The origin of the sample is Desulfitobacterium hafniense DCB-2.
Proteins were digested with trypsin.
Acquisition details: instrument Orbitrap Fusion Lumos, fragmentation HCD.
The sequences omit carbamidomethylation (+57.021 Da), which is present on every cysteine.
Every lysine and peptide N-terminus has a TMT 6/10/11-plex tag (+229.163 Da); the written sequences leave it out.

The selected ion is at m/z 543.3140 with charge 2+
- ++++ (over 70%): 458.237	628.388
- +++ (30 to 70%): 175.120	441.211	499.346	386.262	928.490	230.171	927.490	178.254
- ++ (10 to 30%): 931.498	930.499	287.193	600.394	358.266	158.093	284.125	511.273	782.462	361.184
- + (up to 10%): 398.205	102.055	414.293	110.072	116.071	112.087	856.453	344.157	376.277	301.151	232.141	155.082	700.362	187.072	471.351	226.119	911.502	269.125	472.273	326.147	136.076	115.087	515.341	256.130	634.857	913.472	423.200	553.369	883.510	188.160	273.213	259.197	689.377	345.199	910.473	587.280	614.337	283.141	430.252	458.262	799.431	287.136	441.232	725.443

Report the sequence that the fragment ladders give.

The precursor, m/z 543.3140 with charge state 2+, has neutral mass 1084.613 Da.

Stepping through the y ions from the C-terminus, beginning from water plus a proton (19.018):
y1 175.120: +156.102 = R
y 361.184: +186.064 = perhaps W, or A + D, or E + G (order unknown)
y 458.237: +97.053 = P
y 587.280: +129.043 = E
y 700.362: +113.082 = L/I
y 799.431: +99.069 = V
Subtracting the last y ion from MH+: 286.19 = G with the terminal +229.16

b ladder, read from the N-terminal end, beginning with a proton (1.007):
b1 287.193: +286.186 = G with the terminal +229.16
b2 386.262: +99.069 = V
b3 499.346: +113.084 = L/I
b4 628.388: +129.042 = E
b5 725.443: +97.055 = P
b6 782.462: +57.019 = G
b7 911.502: +129.040 = E
Gap from the last b ion to MH+ - H2O: 156.11 = R

The peptide comes out as GVLEPGER, calculated mass 1084.608 Da. Caveat: nothing in these steps tells L from I.

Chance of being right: 99%
Peak assignments: 102.055 Imm-E | 112.087 Imm-R-NH3 | 155.082 int. PG | 158.093 y1-NH3 | 175.120 y1 | 187.072 int. GE | 230.171 whole tag | 259.197 a1 | 284.125 int. EPG | 287.136 y2-NH3 | 287.193 b1 | 344.157 y3-NH3 | 358.266 a2 | 361.184 y3 | 386.262 b2 | 441.211 y4-NH3 | 458.237 y4 | 471.351 a3 | 499.346 b3 | 587.280 y5 | 600.394 a4 | 628.388 b4 | 700.362 y6 | 725.443 b5 | 782.462 b6 | 799.431 y7 | 883.510 a7 | 911.502 b7